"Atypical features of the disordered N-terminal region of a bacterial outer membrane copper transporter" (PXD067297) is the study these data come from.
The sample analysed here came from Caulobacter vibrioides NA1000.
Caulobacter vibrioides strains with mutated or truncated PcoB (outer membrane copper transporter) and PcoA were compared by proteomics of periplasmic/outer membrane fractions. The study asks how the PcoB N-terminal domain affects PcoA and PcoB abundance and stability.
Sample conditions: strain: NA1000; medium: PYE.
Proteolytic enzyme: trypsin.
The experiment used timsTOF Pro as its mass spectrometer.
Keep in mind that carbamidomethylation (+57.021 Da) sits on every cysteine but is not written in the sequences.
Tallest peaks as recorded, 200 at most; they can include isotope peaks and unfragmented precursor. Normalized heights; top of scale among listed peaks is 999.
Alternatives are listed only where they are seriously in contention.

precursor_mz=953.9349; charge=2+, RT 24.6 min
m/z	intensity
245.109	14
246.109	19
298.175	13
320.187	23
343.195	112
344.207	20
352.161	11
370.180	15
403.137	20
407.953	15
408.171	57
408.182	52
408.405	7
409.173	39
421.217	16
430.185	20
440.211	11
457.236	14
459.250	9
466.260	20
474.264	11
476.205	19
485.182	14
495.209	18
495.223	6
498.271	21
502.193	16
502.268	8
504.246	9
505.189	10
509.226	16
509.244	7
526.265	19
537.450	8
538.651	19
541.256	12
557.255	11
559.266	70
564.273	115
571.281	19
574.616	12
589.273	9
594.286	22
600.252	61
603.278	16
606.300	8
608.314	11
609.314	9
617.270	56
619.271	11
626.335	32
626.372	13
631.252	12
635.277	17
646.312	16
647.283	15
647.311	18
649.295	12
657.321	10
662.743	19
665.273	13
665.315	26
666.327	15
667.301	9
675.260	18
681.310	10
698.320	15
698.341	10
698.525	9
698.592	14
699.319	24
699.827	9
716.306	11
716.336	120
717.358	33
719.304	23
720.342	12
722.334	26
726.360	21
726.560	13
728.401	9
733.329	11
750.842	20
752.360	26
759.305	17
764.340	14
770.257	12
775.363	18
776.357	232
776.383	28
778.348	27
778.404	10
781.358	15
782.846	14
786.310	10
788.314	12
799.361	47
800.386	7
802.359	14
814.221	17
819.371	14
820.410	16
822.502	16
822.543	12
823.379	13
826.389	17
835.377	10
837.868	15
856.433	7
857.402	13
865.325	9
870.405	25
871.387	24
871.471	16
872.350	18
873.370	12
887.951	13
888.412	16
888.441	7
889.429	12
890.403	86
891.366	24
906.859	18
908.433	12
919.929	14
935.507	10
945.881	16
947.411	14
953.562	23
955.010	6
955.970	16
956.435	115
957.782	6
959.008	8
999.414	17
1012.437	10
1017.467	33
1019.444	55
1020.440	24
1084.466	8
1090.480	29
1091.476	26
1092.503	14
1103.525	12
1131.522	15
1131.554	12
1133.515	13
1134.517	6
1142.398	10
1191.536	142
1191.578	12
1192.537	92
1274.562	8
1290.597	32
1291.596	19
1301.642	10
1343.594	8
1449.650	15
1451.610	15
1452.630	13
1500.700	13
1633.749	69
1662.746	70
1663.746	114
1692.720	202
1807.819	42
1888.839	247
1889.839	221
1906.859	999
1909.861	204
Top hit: TLQNCVTAENPDRYPE - 99%
Mods: only the fixed ones
Theoretical neutral mass: 1905.8527 Da
Error: +1.3 ppm
Share of listed intensity explained: 51%
Backbone bonds with an ion: 12 of 15
Protein match: 2-oxoglutarate-dependent ethylene/succinate-forming enzyme (CCNA_00200, A0A0H3C4P2)
Protein positions: 278-293
Precursor neutral mass: 1905.855 Da
Peptide ends: one end was not made by the enzyme
Order not fixed by the main ion series: T1-L2, P11-D12, P15-E16
Assigned peaks:
ion	m/z
y2	245.109
y3	408.171
y4	564.273
y6	776.357
y7	890.403
y8	1019.444
y9	1090.480
y10	1191.536
y11	1290.597
y13^2+	782.846
y14	1692.720
b3	343.195
b4	457.236
b5	617.270
b6	716.336
b8	888.412
b9	1017.467
b10	1131.522
b12	1343.594
b14	1662.746
y7-17	873.370
y14-18^2+	837.868
b4-17	440.211
b5-17	600.252
b6-18	698.320
b6-17	699.319
b7-18	799.361
b8-18	870.405
b8-17	871.387
b14-17^2+	823.379
a5	589.273
prec	1906.859
int(QNC)	403.137
y8 isotope	1020.440
y9 isotope	1091.476
y10 isotope	1192.537
y11 isotope	1291.596
b14 isotope	1663.746